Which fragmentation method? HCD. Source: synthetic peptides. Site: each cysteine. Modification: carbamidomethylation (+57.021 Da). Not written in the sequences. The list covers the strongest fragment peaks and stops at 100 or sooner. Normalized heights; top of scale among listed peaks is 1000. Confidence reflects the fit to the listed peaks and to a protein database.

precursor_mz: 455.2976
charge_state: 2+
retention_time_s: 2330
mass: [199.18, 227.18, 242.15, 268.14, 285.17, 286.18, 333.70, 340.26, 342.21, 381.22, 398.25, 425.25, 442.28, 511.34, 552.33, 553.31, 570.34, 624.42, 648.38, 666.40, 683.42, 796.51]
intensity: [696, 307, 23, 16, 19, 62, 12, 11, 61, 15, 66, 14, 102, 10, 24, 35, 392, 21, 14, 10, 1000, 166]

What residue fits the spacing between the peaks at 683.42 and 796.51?
Here the gap is 113.09, a match for leucine or isoleucine (L/I) with its residue mass of 113.08.

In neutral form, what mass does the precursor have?
In daltons, 908.581, from (m/z − 1.00728) × 2.

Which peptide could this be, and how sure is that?
LLLQRPGL (high)

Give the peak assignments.
683.42  y6
199.18  a2
570.34  y5
227.18  b2
796.51  y7
442.28  y4
398.25  internal LQR
286.18  y3
342.21  y6++
553.31  y5-NH3
242.15  internal LQ
624.42  b5
285.17  internal QR
425.25  y4-NH3
333.70  y6-NH3++
340.26  b3
666.40  y6-NH3
511.34  internal LLQR

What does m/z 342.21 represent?
The signal at m/z 342.21 corresponds to y6++, namely the last 6 residues (LQRPGL), charge 2+.

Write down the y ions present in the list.
y3, y4, y5, y6 and y7.